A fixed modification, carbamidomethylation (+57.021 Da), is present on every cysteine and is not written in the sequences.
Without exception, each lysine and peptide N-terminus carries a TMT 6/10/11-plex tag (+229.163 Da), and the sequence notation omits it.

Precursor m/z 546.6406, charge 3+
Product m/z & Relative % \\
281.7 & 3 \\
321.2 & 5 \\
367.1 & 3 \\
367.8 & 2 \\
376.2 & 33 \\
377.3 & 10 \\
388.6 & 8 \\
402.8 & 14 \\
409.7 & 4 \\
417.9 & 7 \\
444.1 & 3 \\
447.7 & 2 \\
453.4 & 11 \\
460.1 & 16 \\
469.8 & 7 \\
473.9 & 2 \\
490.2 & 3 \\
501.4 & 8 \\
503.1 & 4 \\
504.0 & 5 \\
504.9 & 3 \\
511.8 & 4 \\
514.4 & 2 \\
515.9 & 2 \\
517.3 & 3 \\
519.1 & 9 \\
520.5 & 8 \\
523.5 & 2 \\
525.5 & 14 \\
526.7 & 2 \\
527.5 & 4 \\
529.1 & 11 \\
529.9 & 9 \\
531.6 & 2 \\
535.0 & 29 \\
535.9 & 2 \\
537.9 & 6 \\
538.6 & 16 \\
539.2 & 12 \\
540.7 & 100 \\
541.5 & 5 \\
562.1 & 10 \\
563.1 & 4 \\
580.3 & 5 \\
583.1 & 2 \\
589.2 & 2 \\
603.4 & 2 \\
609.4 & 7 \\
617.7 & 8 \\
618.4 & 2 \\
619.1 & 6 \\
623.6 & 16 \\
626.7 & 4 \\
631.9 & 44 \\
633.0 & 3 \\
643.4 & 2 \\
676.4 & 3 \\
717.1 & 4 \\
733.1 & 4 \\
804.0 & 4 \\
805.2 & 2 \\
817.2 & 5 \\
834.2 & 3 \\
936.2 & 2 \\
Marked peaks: {"376.2": "y1 +K", "562.1": "y2 +W", "619.1": "y3 +G", "834.2": "y5 +TN", "402.8": "b5^2", "453.4": "b6^2 +T", "631.9": "b9^2 +NGW", "538.6": "b8^2 or y7-H2O^2", "540.7": "prec-H2O^3", "377.3": "y1 iso1", "563.1": "y2 iso1"}
Assignment: TVNPYTNGWK, fairly confident
PTMs: only the fixed ones
Molecular formula: C70[13C]8H118N16[15N]2O20
Theoretical neutral mass: 1636.8979 Da
Cleavages seen: 5 of 9
Protein match: RNA binding protein fox-1 homolog 1 (Rbfox1, Q9JJ43)
Location: 200-209
Taxon: Mus musculus

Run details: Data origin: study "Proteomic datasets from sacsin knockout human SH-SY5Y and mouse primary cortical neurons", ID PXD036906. Material from Mus musculus was analysed. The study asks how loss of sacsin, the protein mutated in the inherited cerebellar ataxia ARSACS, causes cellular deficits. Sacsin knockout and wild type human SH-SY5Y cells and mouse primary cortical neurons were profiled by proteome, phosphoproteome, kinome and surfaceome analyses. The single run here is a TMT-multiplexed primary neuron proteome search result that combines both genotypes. The protease here was trypsin. Fragmentation | CID. MS2 resolution: low (0.5 m/z tolerance).